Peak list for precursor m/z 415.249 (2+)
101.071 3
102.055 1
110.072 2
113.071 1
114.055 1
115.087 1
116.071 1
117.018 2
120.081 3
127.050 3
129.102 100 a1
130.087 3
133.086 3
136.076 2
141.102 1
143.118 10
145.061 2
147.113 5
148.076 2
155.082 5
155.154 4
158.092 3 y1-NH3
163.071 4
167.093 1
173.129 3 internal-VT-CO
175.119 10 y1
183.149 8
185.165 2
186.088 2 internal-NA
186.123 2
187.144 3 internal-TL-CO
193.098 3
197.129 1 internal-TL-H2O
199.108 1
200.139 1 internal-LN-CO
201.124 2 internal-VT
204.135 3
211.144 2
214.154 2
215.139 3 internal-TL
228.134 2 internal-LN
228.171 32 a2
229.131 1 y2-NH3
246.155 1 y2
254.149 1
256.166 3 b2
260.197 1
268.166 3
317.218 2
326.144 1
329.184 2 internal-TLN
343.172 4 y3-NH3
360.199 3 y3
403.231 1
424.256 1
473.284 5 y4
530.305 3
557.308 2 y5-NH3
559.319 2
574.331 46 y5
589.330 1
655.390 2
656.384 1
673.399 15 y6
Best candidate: [Carbamidomethyl]-VVTLNAR (prob. 0.85)
Observed mass: 828.483 Da

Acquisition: The material is from Homo sapiens. Sample details: material: skin stratum corneum (tape strip); clinical group: actinic keratosis lesion. Digest: trypsin. Peptides were fragmented with HCD and the spectra were recorded on Q Exactive.